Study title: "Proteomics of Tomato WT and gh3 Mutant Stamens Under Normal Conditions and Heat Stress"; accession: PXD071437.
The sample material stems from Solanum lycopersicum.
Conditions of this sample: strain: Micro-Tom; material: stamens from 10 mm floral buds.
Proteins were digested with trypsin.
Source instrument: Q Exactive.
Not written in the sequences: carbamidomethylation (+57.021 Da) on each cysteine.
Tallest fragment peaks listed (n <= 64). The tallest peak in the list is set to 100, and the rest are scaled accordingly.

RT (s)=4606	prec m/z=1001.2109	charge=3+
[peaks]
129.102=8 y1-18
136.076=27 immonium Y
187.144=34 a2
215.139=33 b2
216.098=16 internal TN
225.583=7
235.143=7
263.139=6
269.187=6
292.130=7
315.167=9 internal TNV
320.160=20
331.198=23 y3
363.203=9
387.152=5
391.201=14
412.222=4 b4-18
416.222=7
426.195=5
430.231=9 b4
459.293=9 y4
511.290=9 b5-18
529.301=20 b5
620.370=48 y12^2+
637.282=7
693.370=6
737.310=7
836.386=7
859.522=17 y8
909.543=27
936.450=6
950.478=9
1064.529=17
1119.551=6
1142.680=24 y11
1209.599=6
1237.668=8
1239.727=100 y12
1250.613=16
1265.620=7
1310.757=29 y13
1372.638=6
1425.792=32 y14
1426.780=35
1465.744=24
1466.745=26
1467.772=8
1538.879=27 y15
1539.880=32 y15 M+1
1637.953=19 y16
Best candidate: TLTNVGAAGSTYEVVIDAPPSVTVTVKPSK
Confidence in the match: 90%
Modified residues: none; Theoretical neutral mass: 3000.6019 Da; Species: Solanum lycopersicum